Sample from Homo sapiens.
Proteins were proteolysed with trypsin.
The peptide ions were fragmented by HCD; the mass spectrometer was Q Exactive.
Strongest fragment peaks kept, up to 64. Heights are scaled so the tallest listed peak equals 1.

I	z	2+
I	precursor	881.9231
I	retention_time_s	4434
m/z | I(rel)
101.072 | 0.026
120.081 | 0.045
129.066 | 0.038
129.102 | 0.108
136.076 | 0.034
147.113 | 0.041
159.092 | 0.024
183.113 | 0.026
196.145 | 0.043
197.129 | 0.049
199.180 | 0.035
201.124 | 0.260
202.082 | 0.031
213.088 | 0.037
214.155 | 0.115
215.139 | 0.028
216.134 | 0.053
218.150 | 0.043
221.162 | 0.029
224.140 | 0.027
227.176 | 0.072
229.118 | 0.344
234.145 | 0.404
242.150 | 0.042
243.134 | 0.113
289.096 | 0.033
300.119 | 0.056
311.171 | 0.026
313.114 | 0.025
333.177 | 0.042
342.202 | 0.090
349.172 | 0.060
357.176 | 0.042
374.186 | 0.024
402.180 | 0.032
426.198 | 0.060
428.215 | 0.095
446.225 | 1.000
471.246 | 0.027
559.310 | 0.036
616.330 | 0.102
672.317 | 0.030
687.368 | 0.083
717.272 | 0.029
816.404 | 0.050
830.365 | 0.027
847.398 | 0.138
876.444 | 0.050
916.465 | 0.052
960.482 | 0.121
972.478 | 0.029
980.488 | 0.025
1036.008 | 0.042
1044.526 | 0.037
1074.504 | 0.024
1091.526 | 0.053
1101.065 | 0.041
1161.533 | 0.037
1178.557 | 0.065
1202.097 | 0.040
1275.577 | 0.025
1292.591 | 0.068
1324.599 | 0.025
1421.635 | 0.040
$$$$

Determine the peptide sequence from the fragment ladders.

Neutral mass 1761.832 Da (precursor m/z 881.9231, 2+).

The y series is read from the C-terminus and starts from water plus a proton (19.018):
y1 147.113: +128.095 = K
y2 234.145: +87.032 = S
y3 349.172: +115.027 = D
y4 446.225: +97.053 = P
y5 559.310: +113.085 = L/I
y6 616.330: +57.020 = G
y7 687.368: +71.038 = A
y8 847.398: +160.030 = C(+57.02)
y9 960.482: +113.084 = L/I
y10 1091.526: +131.044 = M
y11 1178.557: +87.031 = S
y12 1292.591: +114.034 = N
y13 1421.635: +129.044 = E
The last y ion falls 341.20 short of MH+, which corresponds to residues not identified by this step

b ladder (N-terminus first), start = proton (1.007):
b2 229.118: +228.111 = a gap that may be D + L/I, or E + V, or M + P (this step gives no order)
b3 342.202: +113.084 = L/I
b4 471.246: +129.044 = E
b6 672.317: +201.071 = a gap that may be N + S (this step gives no order)

Result: [228.111]LENSMLC[+57.0215]AGLPDSK, incomplete where a mass is shown. Any L could be I.

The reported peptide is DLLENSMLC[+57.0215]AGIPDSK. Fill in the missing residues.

228.111: DL, 228.111 by calculation
The peptide's calculated mass is 1761.828 Da.

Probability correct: 99%
Fragment matches: 101.072 -> internal AG-CO | 129.066 -> internal AG | 129.102 -> y1-H2O | 147.113 -> y1 | 199.180 -> internal LL-CO | 201.124 -> a2 | 202.082 -> internal NS | 213.088 -> internal PD | 215.139 -> internal LE-CO | 216.134 -> y2-H2O | 227.176 -> internal LL | 229.118 -> b2 | 234.145 -> y2 | 242.150 -> internal AGI | 243.134 -> internal LE | 289.096 -> internal C[+57.0215]AG | 300.119 -> internal PDS | 342.202 -> b3 | 349.172 -> y3 | 357.176 -> internal LEN | 402.180 -> internal LC[+57.0215]AG | 428.215 -> y4-H2O | 446.225 -> y4 | 471.246 -> b4 | 559.310 -> y5 | 616.330 -> y6 | 672.317 -> b6 | 687.368 -> y7 | 830.365 -> y8-NH3 | 847.398 -> y8 | 960.482 -> y9 | 1074.504 -> y10-NH3 | 1091.526 -> y10 | 1161.533 -> y11-NH3 | 1178.557 -> y11 | 1275.577 -> y12-NH3 | 1292.591 -> y12 | 1421.635 -> y13